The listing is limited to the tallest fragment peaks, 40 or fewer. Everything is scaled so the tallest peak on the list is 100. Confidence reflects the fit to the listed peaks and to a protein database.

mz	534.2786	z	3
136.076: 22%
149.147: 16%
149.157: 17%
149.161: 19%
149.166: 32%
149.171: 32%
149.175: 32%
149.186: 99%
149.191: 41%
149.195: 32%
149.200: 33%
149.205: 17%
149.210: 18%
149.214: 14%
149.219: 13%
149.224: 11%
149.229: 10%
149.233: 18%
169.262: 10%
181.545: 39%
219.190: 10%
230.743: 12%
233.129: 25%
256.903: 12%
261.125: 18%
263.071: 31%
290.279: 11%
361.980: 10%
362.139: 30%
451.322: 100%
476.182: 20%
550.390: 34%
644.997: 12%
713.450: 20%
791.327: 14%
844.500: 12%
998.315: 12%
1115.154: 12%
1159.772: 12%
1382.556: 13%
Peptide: M[Oxidation]DVGGLSDPYVK[TMTpro] (0.99)
PTMs: oxidation on M1 and a TMTpro tag on K12
Calculated mass: 1599.8139 Da
Precursor mass error: +0.0 ppm
Explained intensity: 29%
Peak labels: 451.32 y1, 550.39 y2, 263.07 b2, 362.14 b3, 136.08 Y immonium, 476.18 b5, 713.45 y3, 791.33 b8

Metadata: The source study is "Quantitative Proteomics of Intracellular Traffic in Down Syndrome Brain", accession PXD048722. Taxonomy: Mus musculus. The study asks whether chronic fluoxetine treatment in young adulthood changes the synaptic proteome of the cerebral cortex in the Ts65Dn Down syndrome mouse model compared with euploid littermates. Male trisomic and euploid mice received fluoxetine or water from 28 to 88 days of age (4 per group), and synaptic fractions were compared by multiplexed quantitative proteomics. The sample: strain: Ts65Dn x B6C3F1 offspring; material: cerebral cortex synaptic fraction; extract: Triton-insoluble synaptic fraction. The enzyme used for digestion was trypsin. Spectra from Orbitrap Fusion.